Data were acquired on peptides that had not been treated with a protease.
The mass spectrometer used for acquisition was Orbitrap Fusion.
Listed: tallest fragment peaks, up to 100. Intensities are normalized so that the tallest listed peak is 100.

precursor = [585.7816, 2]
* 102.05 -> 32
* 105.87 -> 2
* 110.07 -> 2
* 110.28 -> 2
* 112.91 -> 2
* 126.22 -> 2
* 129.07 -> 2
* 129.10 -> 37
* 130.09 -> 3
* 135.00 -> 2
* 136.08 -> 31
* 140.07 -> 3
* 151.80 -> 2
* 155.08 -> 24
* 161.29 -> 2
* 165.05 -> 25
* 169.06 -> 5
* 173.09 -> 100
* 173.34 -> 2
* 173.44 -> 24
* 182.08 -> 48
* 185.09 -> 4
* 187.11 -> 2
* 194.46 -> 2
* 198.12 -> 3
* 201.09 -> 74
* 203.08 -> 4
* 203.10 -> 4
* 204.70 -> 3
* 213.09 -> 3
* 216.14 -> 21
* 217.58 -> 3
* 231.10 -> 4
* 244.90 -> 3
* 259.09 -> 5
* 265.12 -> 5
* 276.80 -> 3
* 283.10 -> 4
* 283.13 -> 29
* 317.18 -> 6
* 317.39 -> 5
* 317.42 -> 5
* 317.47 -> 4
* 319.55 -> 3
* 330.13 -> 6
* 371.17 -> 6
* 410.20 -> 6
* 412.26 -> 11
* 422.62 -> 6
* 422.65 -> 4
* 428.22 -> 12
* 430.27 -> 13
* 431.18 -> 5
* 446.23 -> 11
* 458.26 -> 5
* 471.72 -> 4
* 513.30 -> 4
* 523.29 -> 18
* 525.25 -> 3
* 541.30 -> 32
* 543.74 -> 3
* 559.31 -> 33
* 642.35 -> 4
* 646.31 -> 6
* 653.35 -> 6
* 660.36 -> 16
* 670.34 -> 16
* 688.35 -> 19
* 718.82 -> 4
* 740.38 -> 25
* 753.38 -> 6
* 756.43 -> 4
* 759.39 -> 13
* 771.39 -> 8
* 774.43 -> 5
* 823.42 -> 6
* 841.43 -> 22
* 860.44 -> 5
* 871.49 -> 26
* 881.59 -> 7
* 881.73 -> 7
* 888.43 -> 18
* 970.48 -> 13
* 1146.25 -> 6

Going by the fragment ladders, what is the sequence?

The precursor, m/z 585.7816 with charge state 2+, has neutral mass 1169.549 Da.

We read the y series from the C-terminus, starting from water plus a proton (19.018):
y1 182.08: +163.06 = Y
y2 283.13: +101.05 = T
y4 525.25: +242.12 = a mass that would fit E + L/I, or K + N, or N + Q
y5 653.35: +128.10 = K
y6 740.38: +87.03 = S
y7 841.43: +101.05 = T
y8 970.48: +129.05 = E
The whole peptide (MH+) lies 200.08 above the last y ion, matching a mass that would fit A + E, or C + P

Start at 1.007 (a proton) and follow the b series from the N-terminus:
b2 201.09: +200.08 = a mass that would fit A + E
b3 330.13: +129.04 = E
b4 431.18: +101.05 = T
b6 646.31: +215.13 = a mass that would fit K + S
b7 759.39: +113.08 = L/I
b8 888.43: +129.04 = E
Step from the last b ion to MH+ less water: 264.12 = a mass that would fit T + Y

Reading, N- to C-terminus: [gap 200.08]ETSKLETY (unresolved stretches are given as masses). I and L are not distinguished.

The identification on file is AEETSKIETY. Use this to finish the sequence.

The gap of 200.08 is AE, calculated 200.080.
The whole peptide comes to 1169.545 Da, against 1169.549 measured.

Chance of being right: 0.99
Annotated peaks: 102.05 = immonium E | 136.08 = immonium Y | 173.09 = a2 | 182.08 = y1 | 198.12 = SK-H2O internal | 201.09 = b2 | 203.10 = ET-CO internal | 213.09 = ET-H2O internal | 216.14 = SK internal | 231.10 = ET internal | 259.09 = EE internal | 265.12 = y2-H2O | 283.13 = y2 | 317.18 = TSK internal | 330.13 = b3 | 430.27 = TSKI internal | 431.18 = b4 | 446.23 = ETSK internal | 458.26 = SKIE internal | 525.25 = y4 | 646.31 = b6 | 653.35 = y5 | 740.38 = y6 | 759.39 = b7 | 823.42 = y7-H2O | 841.43 = y7 | 860.44 = a8 | 888.43 = b8 | 970.48 = y8